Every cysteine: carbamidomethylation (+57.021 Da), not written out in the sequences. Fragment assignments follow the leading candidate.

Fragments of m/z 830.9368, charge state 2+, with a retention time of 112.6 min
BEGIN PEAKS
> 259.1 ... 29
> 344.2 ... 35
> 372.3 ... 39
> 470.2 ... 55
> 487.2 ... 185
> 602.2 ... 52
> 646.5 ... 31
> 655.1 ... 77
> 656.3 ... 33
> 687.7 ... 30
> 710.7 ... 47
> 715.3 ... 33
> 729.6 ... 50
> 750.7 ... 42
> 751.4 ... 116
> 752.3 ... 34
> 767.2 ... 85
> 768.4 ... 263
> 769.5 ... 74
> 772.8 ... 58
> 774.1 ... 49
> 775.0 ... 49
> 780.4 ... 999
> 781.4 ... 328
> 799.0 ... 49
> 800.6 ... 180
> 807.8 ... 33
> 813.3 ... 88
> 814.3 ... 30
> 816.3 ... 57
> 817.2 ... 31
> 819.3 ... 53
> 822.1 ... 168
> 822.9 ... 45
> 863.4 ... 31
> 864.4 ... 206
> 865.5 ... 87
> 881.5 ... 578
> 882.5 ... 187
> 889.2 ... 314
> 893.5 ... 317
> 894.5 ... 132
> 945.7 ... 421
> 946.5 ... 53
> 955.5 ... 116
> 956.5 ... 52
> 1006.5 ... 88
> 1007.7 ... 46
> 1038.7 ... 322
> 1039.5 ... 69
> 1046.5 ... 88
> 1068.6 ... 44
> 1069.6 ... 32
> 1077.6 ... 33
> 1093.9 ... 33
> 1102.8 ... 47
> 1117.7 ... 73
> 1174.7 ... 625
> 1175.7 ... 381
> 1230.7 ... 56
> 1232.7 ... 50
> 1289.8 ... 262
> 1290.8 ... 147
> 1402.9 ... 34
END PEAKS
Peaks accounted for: y6 = 780.4, y7 +I = 893.5, y8 +L = 1006.5, y9 +A = 1077.6, y10 +P = 1174.7, y11 +D = 1289.8, y12 +I = 1402.9, b4 = 372.3, b5 +D = 487.2, b8 +PAL = 768.4, b9 +I = 881.5, b5-NH3 = 470.2, b8-NH3 = 751.4, b9-H2O = 863.4, b9-NH3 = 864.4, a4 = 344.2, precursor-H2O++ = 822.1, b8-NH3 iso1 = 752.3, b8 iso1 = 769.5, y6 iso1 = 781.4, b9-NH3 iso1 = 865.5, b9 iso1 = 882.5, y7 iso1 = 894.5, y8 iso1 = 1007.7, y10 iso1 = 1175.7, y11 iso1 = 1290.8
Plausible peptides:
1. SGNIDPALIPFIM[Oxidation]EK | 0.85
2. SGNLDPALIPFIM[Oxidation]EK | 0.15
The sequence fits with Ile and with Leu.
Chemical formula: C75H121N17O23S
Precursor error: +2.9 ppm
Explained intensity: 64%
Cleavages seen: 7 of 14
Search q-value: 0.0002
From protein: Acetate kinase (ackA, A6QHP5)
Protein positions: 241-255
Taxon: Staphylococcus aureus
Order taken from the database: S1-N3, P10-K15

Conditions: The origin of the sample is Staphylococcus aureus subsp. aureus str. Newman. Conditions of this sample: strain: Newman; material: cells; medium: chemically defined medium without methionine; treatment: methionine addition after methionine deprivation; dose: 10 mM methionine; time: 60 min after methionine addition; method: Orbitrap Elite, label-free. For digestion, trypsin was used. Fragmented by CID. The fragment scans are low resolution (about ±0.5 m/z).